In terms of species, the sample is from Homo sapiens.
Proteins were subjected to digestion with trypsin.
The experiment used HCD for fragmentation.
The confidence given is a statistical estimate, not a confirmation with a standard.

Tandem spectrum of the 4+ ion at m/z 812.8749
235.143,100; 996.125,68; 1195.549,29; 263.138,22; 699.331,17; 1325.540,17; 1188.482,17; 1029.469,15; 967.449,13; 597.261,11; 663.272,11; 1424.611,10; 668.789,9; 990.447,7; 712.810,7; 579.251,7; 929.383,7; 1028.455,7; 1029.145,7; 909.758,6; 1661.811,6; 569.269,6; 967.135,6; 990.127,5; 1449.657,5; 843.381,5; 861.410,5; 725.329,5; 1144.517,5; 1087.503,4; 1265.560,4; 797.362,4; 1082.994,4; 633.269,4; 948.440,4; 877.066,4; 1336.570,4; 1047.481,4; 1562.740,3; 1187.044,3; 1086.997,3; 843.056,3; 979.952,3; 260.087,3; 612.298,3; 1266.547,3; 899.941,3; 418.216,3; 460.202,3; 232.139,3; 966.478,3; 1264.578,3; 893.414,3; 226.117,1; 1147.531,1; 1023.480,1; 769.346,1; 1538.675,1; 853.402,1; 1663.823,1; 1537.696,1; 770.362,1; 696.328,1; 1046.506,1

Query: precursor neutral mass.
It comes to 3247.470 Da, via (m/z − 1.00728) × 4.

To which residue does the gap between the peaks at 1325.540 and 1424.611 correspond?
Between the peaks lies a gap of 99.071, matching valine (V), for which the residue mass is 99.068.

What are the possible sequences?
YVSGDVTHPQAGAEDALIVHC(cam)VDDSGHWGR
Chance of being right: 99%

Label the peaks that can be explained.
226.117 internal PQ, 232.139 y2, 235.143 a2, 260.087 internal SGD, 263.138 b2, 418.216 y3, 569.269 b11-H2O++, 612.298 y5, 663.272 y11++, 699.331 y6, 712.810 y12++, 769.346 y13++, 797.362 y22+++, 843.056 y23+++, 861.410 y15++, 909.758 y25+++, 929.383 y8, 996.125 y28+++, 1028.455 y9, 1029.145 y29+++, 1047.481 y19++, 1082.994 y20++, 1187.044 y22-NH3++, 1188.482 y10, 1195.549 y22++, 1325.540 y11, 1424.611 y12, 1537.696 y13

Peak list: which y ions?
y2, y3, y5, y6, y8, y9, y10, y11, y12, y13, y15, y19, y20, y22, y23, y25, y28 and y29.

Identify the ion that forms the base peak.
The signal at m/z 235.143 corresponds to a2, namely the first 2 residues (YV), charge 1+, minus CO.

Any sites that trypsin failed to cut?
There are none.

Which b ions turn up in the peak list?
b2.